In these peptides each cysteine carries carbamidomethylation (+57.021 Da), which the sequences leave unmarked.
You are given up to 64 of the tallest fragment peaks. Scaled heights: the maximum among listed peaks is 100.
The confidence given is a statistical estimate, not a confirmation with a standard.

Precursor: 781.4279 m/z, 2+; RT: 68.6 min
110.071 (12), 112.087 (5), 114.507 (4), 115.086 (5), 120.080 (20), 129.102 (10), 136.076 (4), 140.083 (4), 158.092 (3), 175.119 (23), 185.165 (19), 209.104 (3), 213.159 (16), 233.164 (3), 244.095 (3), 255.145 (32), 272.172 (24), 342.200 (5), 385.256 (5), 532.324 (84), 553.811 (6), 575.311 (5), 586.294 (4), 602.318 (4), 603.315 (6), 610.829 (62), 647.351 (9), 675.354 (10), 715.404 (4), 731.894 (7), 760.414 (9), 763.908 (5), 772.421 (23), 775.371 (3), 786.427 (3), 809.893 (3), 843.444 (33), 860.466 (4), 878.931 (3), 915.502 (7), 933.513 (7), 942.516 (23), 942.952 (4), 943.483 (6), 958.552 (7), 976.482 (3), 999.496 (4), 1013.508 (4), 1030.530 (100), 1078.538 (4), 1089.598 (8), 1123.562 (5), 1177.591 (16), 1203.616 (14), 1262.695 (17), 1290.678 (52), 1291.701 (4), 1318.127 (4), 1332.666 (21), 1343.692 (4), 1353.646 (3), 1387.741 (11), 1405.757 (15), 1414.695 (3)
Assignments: 112.087: Imm-R-NH3, 120.080: Imm-F, 158.092: y1-NH3, 175.119: y1, 185.165: a2, 213.159: b2, 244.095: int(EN), 255.145: y2-NH3, 272.172: y2, 342.200: b3, 385.256: y3, 532.324: y4, 553.811: y9++, 602.318: y10-NH3++, 603.315: b5, 610.829: y10++, 647.351: y5, 675.354: y11++, 731.894: y12++, 772.421: p-H2O++, 786.427: y6-NH3, 843.444: y7-NH3, 860.466: y7, 915.502: b8, 942.516: y8-NH3, 1013.508: b9-NH3, 1030.530: b9, 1177.591: b10, 1203.616: y10-NH3, 1262.695: a11, 1290.678: b11, 1332.666: y11-NH3, 1387.741: b12
Proposed sequence: VLENFVGRDFLPR - very strong, 99%
Mods: none | Explained intensity: 80% | Cleavage: one end was not made by the enzyme

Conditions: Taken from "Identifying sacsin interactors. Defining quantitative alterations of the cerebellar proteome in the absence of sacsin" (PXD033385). Species in the dataset: Homo sapiens and Mus musculus. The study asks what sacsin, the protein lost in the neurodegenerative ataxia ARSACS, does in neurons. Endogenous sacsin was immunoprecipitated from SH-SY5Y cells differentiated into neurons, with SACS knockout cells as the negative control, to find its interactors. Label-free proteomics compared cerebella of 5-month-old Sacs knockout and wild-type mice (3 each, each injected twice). The sample: strain: C57BL/6; material: cerebellum; genotype: wild type; extract: whole tissue lysate (8 M urea); method: Orbitrap Exploris 480. The protein sample was treated with trypsin for digestion. The fragments were produced by HCD.